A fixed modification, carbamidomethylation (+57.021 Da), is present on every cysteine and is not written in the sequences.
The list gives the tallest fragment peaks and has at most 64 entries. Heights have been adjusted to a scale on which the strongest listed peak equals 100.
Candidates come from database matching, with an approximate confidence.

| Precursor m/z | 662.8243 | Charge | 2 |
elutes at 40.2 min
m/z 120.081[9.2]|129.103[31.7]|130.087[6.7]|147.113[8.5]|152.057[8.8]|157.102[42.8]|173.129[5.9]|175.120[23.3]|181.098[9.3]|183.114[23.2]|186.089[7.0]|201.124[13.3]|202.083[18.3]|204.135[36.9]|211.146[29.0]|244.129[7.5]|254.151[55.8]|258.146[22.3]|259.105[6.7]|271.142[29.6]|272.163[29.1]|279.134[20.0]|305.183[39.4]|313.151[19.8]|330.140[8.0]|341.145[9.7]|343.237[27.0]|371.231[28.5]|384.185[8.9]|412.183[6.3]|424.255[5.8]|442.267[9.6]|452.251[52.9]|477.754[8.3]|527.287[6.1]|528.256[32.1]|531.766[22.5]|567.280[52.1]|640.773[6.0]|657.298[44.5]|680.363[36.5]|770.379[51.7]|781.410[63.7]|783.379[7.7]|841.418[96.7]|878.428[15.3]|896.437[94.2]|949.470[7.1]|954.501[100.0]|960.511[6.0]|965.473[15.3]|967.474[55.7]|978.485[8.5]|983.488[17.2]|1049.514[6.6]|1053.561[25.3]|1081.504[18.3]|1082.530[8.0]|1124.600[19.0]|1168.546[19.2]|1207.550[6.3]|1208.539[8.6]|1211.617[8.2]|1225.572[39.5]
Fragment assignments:
| m/z | ion |
|---|---|
| 147.113 | y1 +K |
| 204.135 | y2 +G |
| 305.183 | y3 +T |
| 452.251 | y4 +F |
| 567.280 | y5 +D |
| 680.363 | y6 +L |
| 781.410 | y7 +T |
| 896.437 | y8 +D |
| 967.474 | y9 +A |
| 1168.546 | y11 +SN |
| 1225.572 | y12 +G |
| 244.129 | b3 +VGS |
| 130.087 | y1-17 |
| 878.428 | y8-18 |
| 949.470 | y9-18 |
| 1208.539 | y12-17 |
| 341.145 | b4-17 |
| 412.183 | b5-17 |
| 129.103 | a2 |
| 259.105 | int. GSN |
| 330.140 | int. GSNA |
| 120.081 | Imm-F |
Leading candidate: VGSNADTLDFTGK 0.99
Modified residues: none; Formula: C56H89N15O22; Monoisotopic mass: 1323.6307 Da; Share of listed intensity explained: 39%; Bonds covered: 12 of 12; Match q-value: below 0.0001; Taxon: Brucella abortus

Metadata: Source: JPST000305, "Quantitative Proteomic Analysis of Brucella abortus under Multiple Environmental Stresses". Sample: Brucella abortus. Experimental condition: strain: 104-M; material: cells. The sample was digested using trypsin. The mass spectrometer was Q Exactive.